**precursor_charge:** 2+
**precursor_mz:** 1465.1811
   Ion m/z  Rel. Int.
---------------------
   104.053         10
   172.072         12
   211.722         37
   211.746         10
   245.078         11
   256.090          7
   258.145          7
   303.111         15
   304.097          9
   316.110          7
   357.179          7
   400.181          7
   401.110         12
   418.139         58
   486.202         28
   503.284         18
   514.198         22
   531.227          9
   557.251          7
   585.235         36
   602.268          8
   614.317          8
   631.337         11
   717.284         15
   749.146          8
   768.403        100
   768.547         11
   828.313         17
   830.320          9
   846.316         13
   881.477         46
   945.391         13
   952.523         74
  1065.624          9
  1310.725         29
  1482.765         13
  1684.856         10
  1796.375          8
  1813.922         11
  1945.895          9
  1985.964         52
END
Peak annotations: 503.284 [y_4] | 631.337 [y_5 +Q] | 768.403 [y_6 +H] | 881.477 [y_7 +I] | 952.523 [y_8 +A] | 1065.624 [y_9 +L] | 172.072 [b_2 +NG] | 303.111 [b_3 +M] | 418.139 [b_4 +D] | 531.227 [b_5 +L] | 602.268 [b_6 +A] | 717.284 [b_7 +D] | 846.316 [b_8 +E] | 945.391 [b_9 +V] | 258.145 [y_2-H2O] | 614.317 [y_5-NH3] | 401.110 [b_4-NH3] | 514.198 [b_5-NH3] | 585.235 [b_6-NH3] | 828.313 [b_8-H2O] | 245.078 [internal-DE] | 304.097 [internal-GMD] | 357.179 [internal-NIE] | 104.053 [imm M]
Call: NGMDLADEVGDETTGDMLLAIHQNIEK (confident)
PTMs: none; Elemental formula: C121H197N33O47S2; Monoisotopic mass: 2928.3481 Da; Mass error: -0.2 ppm; Share of listed intensity explained: 67%; Bonds covered: 14 of 26; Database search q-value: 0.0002; Species: Bacillus subtilis; Measured neutral mass: 2928.348 Da

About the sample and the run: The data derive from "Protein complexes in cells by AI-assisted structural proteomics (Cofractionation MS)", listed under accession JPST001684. The origin of the sample is Bacillus subtilis subsp. subtilis str. 168. Sample details: strain: 168. Digested with trypsin. Acquisition instrument: Q Exactive.